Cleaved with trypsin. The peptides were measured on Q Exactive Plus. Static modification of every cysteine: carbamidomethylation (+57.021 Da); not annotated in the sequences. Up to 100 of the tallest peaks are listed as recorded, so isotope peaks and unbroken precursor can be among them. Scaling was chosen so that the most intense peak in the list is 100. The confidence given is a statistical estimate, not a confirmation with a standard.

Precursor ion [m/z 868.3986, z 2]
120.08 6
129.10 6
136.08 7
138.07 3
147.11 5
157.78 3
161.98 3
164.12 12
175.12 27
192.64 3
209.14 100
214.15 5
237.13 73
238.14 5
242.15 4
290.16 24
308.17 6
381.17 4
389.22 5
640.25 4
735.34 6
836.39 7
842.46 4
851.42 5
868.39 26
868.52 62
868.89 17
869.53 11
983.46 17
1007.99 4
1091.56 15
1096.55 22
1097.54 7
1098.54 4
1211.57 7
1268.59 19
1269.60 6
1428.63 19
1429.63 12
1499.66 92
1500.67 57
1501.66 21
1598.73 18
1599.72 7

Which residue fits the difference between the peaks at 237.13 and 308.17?
Here the gap is 71.04, a match for alanine (A) with its residue mass of 71.04.

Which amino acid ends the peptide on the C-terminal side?
Arginine [R].

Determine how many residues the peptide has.
The peptide has 15 residues.

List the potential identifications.
1) HVACGDLFTACLTDR 99%

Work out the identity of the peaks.
120.08 -> immonium F | 175.12 -> y1+ | 209.14 -> a2+ | 237.13 -> b2+ | 238.14 -> b2+ isotope | 290.16 -> b3-H2O+ | 308.17 -> b3+ | 640.25 -> b6+ | 735.34 -> y6+ | 836.39 -> y7+ | 868.39 -> precursor++ | 868.89 -> precursor++ isotope | 983.46 -> y8+ | 1096.55 -> y9+ | 1211.57 -> y10+ | 1268.59 -> y11+ | 1269.60 -> y11+ isotope | 1428.63 -> y12+ | 1429.63 -> y12+ isotope | 1499.66 -> y13+ | 1500.67 -> y13+ isotope | 1501.66 -> y13+ 2nd isotope | 1598.73 -> y14+

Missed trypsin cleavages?
Zero.

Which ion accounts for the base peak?
The annotation at m/z 209.14 is a2+, which stands for the first 2 residues (HV), charge 1+, minus CO.

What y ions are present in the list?
y1, y6, y7, y8, y9, y10, y11, y12, y13 and y14.

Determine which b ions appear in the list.
b2, b3 and b6.